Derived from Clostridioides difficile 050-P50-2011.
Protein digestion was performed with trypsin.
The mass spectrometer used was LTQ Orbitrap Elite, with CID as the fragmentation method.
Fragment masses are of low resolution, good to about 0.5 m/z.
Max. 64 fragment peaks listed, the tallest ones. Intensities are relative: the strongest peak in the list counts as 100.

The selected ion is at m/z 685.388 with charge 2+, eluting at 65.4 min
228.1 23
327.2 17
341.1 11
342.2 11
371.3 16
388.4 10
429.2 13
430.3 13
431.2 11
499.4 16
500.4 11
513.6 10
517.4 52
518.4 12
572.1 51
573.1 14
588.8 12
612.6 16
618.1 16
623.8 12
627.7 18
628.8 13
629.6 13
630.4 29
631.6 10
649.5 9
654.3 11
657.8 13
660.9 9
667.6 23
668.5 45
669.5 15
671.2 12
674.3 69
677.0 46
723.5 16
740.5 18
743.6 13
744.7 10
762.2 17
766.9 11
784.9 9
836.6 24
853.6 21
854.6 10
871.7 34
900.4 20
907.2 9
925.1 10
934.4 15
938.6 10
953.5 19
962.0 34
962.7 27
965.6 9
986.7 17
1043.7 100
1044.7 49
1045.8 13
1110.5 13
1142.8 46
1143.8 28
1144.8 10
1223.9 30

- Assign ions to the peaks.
  b2 at 228.1, b3 at 327.2, y3-NH3 at 371.3, y3 at 388.4, b5 at 499.4, y4 at 517.4, y4 M+1 at 518.4, y10++ at 572.1, y5 at 630.4, y5 M+1 at 631.6, b7-NH3 at 723.5, b7 at 740.5, y6 at 743.6, b8-NH3 at 836.6, b8 at 853.6, b8 M+1 at 854.6, y7 at 871.7, b9-NH3 at 965.6, y8 at 986.7, y9 at 1043.7, y9 M+1 at 1044.7, b10 at 1110.5, y10 at 1142.8, y10 M+1 at 1143.8, b11 at 1223.9

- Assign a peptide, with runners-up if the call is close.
  1. INVGDQLIEQLK [secure, 99%]

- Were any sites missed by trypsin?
  None were missed.